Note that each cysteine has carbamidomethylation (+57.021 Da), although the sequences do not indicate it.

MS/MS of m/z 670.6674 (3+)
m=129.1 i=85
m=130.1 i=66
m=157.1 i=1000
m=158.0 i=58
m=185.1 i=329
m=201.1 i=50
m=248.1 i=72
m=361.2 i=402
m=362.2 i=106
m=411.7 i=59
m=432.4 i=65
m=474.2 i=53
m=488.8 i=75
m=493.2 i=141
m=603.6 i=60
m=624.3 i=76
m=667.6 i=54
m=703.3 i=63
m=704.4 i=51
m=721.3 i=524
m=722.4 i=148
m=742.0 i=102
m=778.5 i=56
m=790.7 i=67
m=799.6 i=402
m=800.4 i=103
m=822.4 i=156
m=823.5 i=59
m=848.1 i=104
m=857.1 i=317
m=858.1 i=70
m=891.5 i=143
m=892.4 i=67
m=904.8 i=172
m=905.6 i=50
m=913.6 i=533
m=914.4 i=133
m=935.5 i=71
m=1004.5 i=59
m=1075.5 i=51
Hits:
- AILN[+0.9840]DRMPYLTPMMNTK (prob. 90%)
Modified residues: deamidation on N4; Formula: C87H144N22O26S3; Precursor mass error: +1.0 ppm; Explained intensity: 80%; Bonds covered: 11 of 16; Observed mass: 2008.980 Da; Stretches of unproven order: A1-I2, R6-Y9, T16-K17
Fragment assignments: y1-18 129.1, a2 157.1, b2 185.1, y2 248.1, y6(2+) 361.2, y3 362.2, y7(2+) 411.7, y4 493.2, y5 624.3, y6-18 703.3, y6 721.3, y6 isotope 722.4, y12(2+) 742.0, y13(2+) 799.6, y7 822.4, y7 isotope 823.5, y14-18(2+) 848.1, y14(2+) 857.1, y15-18(2+) or y15-17(2+) 904.8, y15(2+) 913.6, y8 935.5, b9 1075.5

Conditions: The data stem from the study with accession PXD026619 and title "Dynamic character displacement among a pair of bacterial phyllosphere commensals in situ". The study's record names Rhizobium sp. Leaf68 and Sphingomonas sp. Leaf257. Digestion: trypsin. The fragmentation method was HCD, and the measurements were made on Orbitrap Fusion. MS2 resolution: low (0.5 m/z tolerance).